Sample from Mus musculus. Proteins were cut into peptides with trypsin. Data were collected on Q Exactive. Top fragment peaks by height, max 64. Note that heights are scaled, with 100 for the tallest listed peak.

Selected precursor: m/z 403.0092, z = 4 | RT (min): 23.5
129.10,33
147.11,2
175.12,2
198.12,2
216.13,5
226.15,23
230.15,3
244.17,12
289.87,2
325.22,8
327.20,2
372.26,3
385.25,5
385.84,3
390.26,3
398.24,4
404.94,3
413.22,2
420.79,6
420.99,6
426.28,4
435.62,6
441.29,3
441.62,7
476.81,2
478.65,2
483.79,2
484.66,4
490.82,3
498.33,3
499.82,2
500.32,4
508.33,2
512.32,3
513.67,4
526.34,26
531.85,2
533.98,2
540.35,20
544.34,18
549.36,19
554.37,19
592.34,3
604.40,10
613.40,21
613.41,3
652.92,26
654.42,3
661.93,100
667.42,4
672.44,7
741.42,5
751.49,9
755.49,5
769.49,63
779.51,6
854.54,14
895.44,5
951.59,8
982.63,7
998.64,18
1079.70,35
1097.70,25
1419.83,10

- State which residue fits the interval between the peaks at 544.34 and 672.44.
  Difference 128.10, in line with lysine (K) (residue mass 128.09).

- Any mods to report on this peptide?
  None to report.

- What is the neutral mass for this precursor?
  1608.008 Da = 4 × (m/z − 1.00728).

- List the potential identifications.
  ASKPKVTKPKTAKPK
Conf.: 99%

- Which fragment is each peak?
  - 129.10: y1-H2O
- 147.11: y1
- 198.12: SK-H2O internal
- 216.13: SK internal
- 226.15: y2-H2O
- 230.15: TK internal
- 244.17: y2
- 325.22: PKV internal
- 327.20: TKP internal
- 372.26: y3
- 385.25: y7(2+)
- 398.24: PKTA internal
- 426.28: y4-NH3
- 441.62: y12(3+)
- 490.82: y9-H2O(2+)
- 499.82: y9(2+)
- 512.32: b5
- 526.34: y5-H2O
- 540.35: y10-H2O(2+)
- 544.34: y5
- 549.36: y10(2+)
- 554.37: PKVTK internal
- 604.40: y11-H2O(2+)
- 613.40: y11(2+)
- 652.92: y12-H2O(2+)
- 654.42: y6-H2O
- 661.93: y12(2+)
- 672.44: y6
- 751.49: y7-H2O
- 769.49: y7
- 998.64: y9
- 1079.70: y10-H2O
- 1097.70: y10

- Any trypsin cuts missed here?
  2 skipped, after K5 and K10.

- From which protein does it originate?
  Histone H1.5 (H1-5, P43276), residues 197 to 211; the same sequence is also encoded elsewhere (other genes: 1).

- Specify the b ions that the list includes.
  b5.

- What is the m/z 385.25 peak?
  It is y7(2+) at m/z 385.25: the last 7 residues (PKTAKPK), charge 2+.